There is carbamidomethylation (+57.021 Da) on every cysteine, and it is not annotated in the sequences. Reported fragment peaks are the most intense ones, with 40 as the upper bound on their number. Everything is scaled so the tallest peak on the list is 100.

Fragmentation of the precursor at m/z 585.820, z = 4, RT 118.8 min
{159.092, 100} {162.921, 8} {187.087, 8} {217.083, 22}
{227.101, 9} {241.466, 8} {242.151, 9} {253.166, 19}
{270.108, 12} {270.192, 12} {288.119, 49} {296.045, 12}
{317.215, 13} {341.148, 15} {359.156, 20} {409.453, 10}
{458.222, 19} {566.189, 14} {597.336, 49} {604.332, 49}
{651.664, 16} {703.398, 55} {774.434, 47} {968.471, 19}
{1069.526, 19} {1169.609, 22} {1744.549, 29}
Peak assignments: 317.215 = y3 +AVK, 604.332 = y6 +SEA, 703.398 = y7 +V, 774.434 = y8 +A, 270.192 = b2 +LR, 597.336 = b5 +TPE, 968.471 = b9, 1069.526 = b10 +T, 253.166 = b2-NH3, 217.083 = int. DT, 227.101 = int. PE, 242.151 = int. AAV, 270.108 = int. ADT-H2O, 288.119 = int. ADT, 359.156 = int. SEAA, 159.092 = Imm-W
Likeliest peptide: LRTPEQGADTVVWLAVSEAAVK (prob. 90%)
PTMs: none | Explained intensity: 76% | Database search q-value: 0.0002 | Order taken from the database: L1-R2, T3-E5, Q6-D9, V11-L14, S17-A19, A20-K22

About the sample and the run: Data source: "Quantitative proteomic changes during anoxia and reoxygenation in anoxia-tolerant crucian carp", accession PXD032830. Conditions of this sample: organism: Carassius carassius. The enzyme used for digestion was trypsin. Analysis was carried out on Q Exactive.